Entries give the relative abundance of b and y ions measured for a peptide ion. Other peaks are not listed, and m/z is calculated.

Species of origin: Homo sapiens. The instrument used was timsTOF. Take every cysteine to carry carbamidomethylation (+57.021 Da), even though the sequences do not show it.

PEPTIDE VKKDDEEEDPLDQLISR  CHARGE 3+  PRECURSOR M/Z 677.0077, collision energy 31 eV
262.151 63 y2
356.266 49 b3
375.235 28 y3
422.706 44 b7^2
471.274 90 y8^2
487.227 49 b8^2
488.319 67 y4
528.788 27 y9^2
544.741 100 b9^2
586.320 26 b5
593.267 4 b10^2
616.378 30 y5
649.809 83 b11^2
707.323 19 b12^2
715.362 41 b6
731.405 78 y6
771.352 65 b13^2
837.379 35 y14^2
844.405 28 b7
844.489 30 y7
901.426 46 y15^2
941.541 69 y8
965.474 40 y16^2
973.447 21 b8
1056.568 14 y9
1088.474 23 b9
1185.611 23 y10
1298.611 11 b11

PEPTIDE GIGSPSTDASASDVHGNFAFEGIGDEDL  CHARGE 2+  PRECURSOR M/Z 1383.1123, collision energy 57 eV
247.129 100 y2
548.220 49 y5
600.299 61 b7
661.304 21 y6
715.326 65 b8
718.325 92 y7
786.363 45 b9
847.368 59 y8
873.395 85 b10
944.432 76 b11
1031.464 66 b12
1065.474 34 y10
1146.491 40 b13
1382.618 95 b15
1383.606 66 y13

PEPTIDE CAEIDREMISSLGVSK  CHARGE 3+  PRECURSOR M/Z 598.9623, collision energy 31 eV
234.145 24 y2
333.213 24 y3
339.195 77 y7^2
361.118 32 b3
390.235 33 y4
437.690 51 b7^2
503.210 51 b8^2
503.319 32 y5
590.351 38 y6
603.268 48 b10^2
603.829 50 y11^2
661.343 50 y12^2
677.383 46 y7
717.885 100 y13^2
731.837 44 b13^2
782.406 71 y14^2
790.467 23 y8
817.925 72 y15^2
874.372 17 b7
921.507 50 y9
1005.413 29 b8

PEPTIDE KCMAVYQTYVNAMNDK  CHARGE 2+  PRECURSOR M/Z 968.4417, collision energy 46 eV
289.133 66 b2
376.183 74 y3
420.173 66 b3
491.210 100 b4
578.260 31 y5
590.279 79 b5
692.303 50 y6
753.342 63 b6
791.372 54 y7
881.401 57 b7
954.435 81 y8
982.448 29 b8
1055.483 47 y9
1183.541 51 y10
1244.580 53 b10
1346.604 46 y11
1516.710 87 y13

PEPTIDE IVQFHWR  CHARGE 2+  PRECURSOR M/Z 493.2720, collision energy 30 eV
213.160 72 b2
341.218 49 b3
361.198 40 y2
498.257 46 y3
645.326 69 y4
773.384 100 y5
872.453 49 y6

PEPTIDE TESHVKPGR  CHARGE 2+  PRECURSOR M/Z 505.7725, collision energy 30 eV
329.193 80 y3
455.188 100 b4
457.288 93 y4
554.257 59 b5
556.357 63 y5
682.352 42 b6
693.415 60 y6
780.448 62 y7